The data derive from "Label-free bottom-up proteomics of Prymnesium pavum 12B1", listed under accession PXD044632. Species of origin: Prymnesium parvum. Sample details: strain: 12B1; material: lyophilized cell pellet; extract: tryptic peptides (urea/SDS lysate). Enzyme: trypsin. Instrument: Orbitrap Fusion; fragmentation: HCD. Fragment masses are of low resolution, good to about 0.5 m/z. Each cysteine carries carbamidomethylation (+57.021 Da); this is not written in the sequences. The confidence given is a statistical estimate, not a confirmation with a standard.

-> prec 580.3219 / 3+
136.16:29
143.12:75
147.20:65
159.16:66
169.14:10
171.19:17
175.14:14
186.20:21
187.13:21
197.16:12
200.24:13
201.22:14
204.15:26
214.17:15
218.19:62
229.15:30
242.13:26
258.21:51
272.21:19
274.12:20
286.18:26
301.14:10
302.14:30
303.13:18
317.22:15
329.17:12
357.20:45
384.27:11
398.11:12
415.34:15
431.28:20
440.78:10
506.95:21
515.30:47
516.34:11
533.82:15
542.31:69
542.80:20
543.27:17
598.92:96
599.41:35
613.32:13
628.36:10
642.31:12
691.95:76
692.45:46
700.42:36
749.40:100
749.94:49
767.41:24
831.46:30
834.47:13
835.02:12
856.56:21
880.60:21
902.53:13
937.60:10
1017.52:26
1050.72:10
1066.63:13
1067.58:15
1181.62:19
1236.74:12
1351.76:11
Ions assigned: 147.20 y1+ +K, 218.19 y2+ +A, 317.22 y3+ +V, 431.28 y4+ +N, 856.56 y8+, 506.95 y9++ +R, 542.31 y10++ +A, 598.92 y11++ +I, 691.95 y12++ +W, 749.40 y13++ +D, 834.47 y15++ +GL, 242.13 b3+ +AGL, 357.20 b4+ +D, 200.24 y2-H2O+, 201.22 y2-NH3+, 613.32 y6-H2O+, 214.17 a3+, 628.36 a6+, 329.17 a4+ or b6++, 159.16 imm W
ID: AGLDWIARPQTVNVAK (prob. 99%)
Elemental formula: C78H127N23O22; Precursor error: -5.0 ppm; Bonds covered: 11 of 15; From protein: Uncharacterized protein (AB1Y20_009519, A0AB34K4G8); Taxon: Prymnesium parvum; Order not shown by the fragments: G2-L3, P9-V12